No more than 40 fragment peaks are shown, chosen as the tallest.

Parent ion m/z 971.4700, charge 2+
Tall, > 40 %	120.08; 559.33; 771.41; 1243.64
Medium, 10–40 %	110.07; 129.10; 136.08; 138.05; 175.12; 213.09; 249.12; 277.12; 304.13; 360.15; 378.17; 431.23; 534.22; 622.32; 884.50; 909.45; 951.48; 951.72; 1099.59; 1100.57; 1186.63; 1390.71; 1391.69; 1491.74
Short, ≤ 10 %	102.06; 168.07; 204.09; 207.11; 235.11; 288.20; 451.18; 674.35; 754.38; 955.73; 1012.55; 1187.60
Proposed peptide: SSFETFGSSQLPDKGAQR
Chance of being right: 0.99
Alternatives: none
Mods: none | Molecular formula: C83H128N24O30 | Protein's organism: Homo sapiens | Order not fixed by the main ion series: S1-E4, G15-Q17
What each peak is:
E immonium: 102.06
F immonium: 120.08
y1: 175.12
internal SF-CO: 207.11
internal PD: 213.09
internal SF: 235.11
internal TF: 249.12
internal FE: 277.12
b3-H2O: 304.13
internal FET-H2O: 360.15
internal FET: 378.17
y4: 431.23
b4: 451.18
b5-H2O: 534.22
y5: 559.33
y12²⁺: 622.32
y6: 674.35
y7-NH3: 754.38
y7: 771.41
y8: 884.50
y9: 1012.55
y10: 1099.59
y11: 1186.63
y12: 1243.64
y13: 1390.71
y14: 1491.74

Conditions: The sample was prepared from Homo sapiens. Experimental condition: material: peripheral blood mononuclear cells; treatment: untreated control; extract: nuclear proteins; method: Q Exactive LC-MS/MS. Peptides were fragmented with HCD.